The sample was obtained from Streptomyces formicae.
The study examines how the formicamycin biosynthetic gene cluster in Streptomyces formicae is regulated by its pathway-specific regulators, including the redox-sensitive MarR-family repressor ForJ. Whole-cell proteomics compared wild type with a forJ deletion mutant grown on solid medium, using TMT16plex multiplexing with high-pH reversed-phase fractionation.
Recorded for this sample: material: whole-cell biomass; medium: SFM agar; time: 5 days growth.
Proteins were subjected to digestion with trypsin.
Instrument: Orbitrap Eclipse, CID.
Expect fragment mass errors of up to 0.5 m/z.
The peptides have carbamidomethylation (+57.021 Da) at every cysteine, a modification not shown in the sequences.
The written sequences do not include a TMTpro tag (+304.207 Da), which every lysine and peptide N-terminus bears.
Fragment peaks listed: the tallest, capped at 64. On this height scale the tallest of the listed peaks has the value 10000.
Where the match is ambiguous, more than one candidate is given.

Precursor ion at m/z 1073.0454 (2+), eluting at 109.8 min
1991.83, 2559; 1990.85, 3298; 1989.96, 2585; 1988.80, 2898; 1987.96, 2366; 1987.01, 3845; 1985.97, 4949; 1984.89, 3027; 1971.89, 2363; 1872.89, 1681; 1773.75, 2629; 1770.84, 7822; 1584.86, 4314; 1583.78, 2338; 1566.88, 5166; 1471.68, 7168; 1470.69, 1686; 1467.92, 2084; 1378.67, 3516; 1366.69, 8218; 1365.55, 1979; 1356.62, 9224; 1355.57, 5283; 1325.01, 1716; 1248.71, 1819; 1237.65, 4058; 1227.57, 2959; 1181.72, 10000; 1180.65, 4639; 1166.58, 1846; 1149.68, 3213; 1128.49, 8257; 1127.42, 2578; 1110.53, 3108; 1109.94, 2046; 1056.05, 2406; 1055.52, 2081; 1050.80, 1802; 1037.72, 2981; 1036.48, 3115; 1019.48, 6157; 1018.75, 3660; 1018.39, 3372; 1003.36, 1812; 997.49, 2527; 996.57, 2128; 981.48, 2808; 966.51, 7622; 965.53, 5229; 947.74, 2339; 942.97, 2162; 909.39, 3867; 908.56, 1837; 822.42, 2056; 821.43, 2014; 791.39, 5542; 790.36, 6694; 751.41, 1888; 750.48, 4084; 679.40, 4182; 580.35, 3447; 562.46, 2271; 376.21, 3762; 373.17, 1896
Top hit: AWLDEVFAEYEDVVR, strong, 90%
Formula: C93[13C]7H146N20[15N]2O30
Monoisotopic mass: 2144.0751 Da
Share of listed intensity explained: 15%
Bonds covered: 8 of 14
Fragment annotation:
373.17 y(3)
376.21 b(1)
562.46 b(2)
790.36 b(4)
909.39 y(7)
1018.39 b(6)
1127.42 y(9)
1355.57 y(11)
1365.55 b(9)
1470.69 y(12)
1583.78 y(13)